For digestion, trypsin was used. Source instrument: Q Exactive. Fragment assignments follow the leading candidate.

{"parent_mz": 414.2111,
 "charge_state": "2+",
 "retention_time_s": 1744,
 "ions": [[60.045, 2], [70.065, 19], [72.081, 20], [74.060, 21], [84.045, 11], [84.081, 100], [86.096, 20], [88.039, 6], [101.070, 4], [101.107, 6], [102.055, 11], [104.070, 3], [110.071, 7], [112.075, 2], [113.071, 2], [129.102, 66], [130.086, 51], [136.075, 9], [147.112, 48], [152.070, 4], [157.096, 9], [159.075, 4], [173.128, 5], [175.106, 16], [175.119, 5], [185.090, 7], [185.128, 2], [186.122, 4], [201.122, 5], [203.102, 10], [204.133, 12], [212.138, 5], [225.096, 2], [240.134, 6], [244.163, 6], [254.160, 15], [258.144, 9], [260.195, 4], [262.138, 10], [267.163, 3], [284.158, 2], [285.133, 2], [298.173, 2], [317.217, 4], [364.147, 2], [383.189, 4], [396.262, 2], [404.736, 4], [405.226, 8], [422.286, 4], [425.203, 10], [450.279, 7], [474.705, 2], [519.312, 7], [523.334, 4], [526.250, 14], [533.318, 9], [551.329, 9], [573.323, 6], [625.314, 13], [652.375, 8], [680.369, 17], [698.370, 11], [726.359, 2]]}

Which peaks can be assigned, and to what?
147.11: y1 +K; 262.14: y2 +D; 425.20: y3 +Y; 526.25: y4 +T; 625.31: y5 +V; 726.36: y6 +T; 203.10: b2 +TT; 129.10: y1-18; 130.09: y1-17; 185.09: b2-18; 284.16: b3-18; 74.06: a1; 175.11: a2; 72.08: immonium V; 84.08: immonium K-17; 88.04: immonium D; 101.11: immonium K; 136.08: immonium Y

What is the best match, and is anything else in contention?
- TTVTYDK [0.99]

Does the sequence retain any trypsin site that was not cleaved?
No missed cleavages.

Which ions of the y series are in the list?
y1, y2, y3, y4, y5 and y6.

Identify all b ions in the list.
b2.